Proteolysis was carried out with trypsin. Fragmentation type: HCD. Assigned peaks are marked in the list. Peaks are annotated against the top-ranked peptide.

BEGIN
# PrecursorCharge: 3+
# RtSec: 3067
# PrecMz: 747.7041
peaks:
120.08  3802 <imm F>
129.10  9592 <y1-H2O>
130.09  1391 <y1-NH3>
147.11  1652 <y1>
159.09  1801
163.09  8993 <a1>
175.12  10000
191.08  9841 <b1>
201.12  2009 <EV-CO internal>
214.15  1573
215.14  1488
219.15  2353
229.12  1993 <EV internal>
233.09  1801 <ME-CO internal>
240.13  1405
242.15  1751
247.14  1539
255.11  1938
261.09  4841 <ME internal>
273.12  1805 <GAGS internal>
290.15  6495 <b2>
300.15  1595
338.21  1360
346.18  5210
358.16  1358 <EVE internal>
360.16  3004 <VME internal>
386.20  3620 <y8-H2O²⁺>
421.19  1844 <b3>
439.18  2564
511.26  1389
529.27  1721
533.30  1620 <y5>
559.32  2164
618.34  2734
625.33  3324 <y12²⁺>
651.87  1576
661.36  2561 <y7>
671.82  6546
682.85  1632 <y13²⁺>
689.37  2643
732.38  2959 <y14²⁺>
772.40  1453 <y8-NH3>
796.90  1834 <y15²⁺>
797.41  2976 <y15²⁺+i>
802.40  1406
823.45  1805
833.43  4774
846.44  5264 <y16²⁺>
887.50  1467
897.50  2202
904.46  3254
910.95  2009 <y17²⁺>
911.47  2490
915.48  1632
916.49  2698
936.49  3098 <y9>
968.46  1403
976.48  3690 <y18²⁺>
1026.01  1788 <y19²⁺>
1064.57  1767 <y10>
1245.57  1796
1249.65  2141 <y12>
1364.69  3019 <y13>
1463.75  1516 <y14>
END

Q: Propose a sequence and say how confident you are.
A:
  [Carbamyl]-FVMEVEVDGQKFQGAGSNKK (secure)

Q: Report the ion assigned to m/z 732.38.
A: The ion y14²⁺ gives the peak at m/z 732.38; it corresponds to the last 14 residues (VDGQKFQGAGSNKK), charge 2+.

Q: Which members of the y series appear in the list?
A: y1, y5, y7, y9, y10, y12, y13, y14, y15, y16, y17, y18 and y19.

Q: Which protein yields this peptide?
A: Interleukin enhancer-binding factor 3 (ILF3, Q12906), residues 555 to 574.

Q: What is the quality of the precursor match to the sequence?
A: We calculate m/z 747.7038, so the error is +0.4 ppm.